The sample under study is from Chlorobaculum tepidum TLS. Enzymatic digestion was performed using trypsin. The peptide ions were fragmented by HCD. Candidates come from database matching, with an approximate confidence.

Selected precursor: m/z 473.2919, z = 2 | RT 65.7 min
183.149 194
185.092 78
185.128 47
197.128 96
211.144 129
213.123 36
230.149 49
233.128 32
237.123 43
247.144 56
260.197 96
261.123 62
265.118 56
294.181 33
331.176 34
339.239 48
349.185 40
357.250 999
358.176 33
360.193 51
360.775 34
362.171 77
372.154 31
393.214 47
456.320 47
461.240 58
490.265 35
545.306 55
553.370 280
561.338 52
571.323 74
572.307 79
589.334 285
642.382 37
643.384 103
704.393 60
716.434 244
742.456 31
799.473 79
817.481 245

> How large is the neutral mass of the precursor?
From (m/z − 1.00728) × 2 we get 944.569 Da.

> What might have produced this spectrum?
1) KTYPVPIK [very high]

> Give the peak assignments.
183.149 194 internal-PI-CO
185.092 78 n/a
185.128 47 n/a
197.128 96 internal-PV
211.144 129 internal-PI
213.123 36 b2-NH3
230.149 49 b2
233.128 32 internal-YP-CO
237.123 43 b4-NH3^2
247.144 56 n/a
260.197 96 y2
261.123 62 internal-YP
265.118 56 internal-TY
294.181 33 internal-PVP
331.176 34 n/a
339.239 48 y3-H2O
349.185 40 n/a
357.250 999 y3
358.176 33 n/a
360.193 51 internal-YPV
360.775 34 n/a
362.171 77 internal-TYP
372.154 31 n/a
393.214 47 b3
456.320 47 y4
461.240 58 internal-TYPV
490.265 35 b4
545.306 55 n/a
553.370 280 y5
561.338 52 a5
571.323 74 b5-H2O
572.307 79 b5-NH3
589.334 285 b5
642.382 37 n/a
643.384 103 n/a
704.393 60 n/a
716.434 244 y6
742.456 31 n/a
799.473 79 b7
817.481 245 y7

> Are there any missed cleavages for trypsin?
Number missed: 1, directly after K1.